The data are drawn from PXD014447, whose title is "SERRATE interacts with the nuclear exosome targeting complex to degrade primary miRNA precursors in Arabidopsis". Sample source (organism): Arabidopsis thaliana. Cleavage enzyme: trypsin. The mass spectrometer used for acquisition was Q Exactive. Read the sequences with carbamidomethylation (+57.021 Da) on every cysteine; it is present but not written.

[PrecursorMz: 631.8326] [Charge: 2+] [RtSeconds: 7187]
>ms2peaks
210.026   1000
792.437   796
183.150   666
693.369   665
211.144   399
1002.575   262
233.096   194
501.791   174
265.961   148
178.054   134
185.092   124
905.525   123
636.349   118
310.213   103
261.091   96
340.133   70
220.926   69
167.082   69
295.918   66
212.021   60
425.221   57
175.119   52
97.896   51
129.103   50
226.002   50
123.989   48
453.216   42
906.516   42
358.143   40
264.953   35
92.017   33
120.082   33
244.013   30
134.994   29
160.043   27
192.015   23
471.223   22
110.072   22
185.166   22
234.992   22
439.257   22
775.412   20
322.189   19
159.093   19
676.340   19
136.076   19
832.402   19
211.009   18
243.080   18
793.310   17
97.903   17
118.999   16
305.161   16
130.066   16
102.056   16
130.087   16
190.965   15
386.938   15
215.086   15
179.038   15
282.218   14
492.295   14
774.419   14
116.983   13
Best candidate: EMPIVGGSGLFR
Confidence in the match: near certain
Runners-up: none found
Chemical formula: C56H91N15O16S
Theoretical neutral mass: 1261.6489 Da
Precursor mass error: +1.4 ppm
Explained intensity: 61%
Bond coverage: 8 of 11
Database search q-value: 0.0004
Taxon: Arabidopsis thaliana
Peak labels:
m/z 792.437: y8
m/z 183.150: int. PI-CO
m/z 693.369: y7
m/z 211.144: int. PI
m/z 1002.575: y10
m/z 233.096: a2
m/z 501.791: y10^2
m/z 905.525: y9
m/z 636.349: y6
m/z 310.213: int. PIV
m/z 261.091: b2
m/z 340.133: b3-H2O
m/z 175.119: y1
m/z 453.216: b4-H2O
m/z 358.143: b3
m/z 120.082: immonium F
m/z 471.223: b4
m/z 775.412: y8-NH3
m/z 322.189: y2
m/z 676.340: y7-NH3
m/z 243.080: b2-H2O
m/z 305.161: y2-NH3
m/z 102.056: a1
m/z 492.295: y4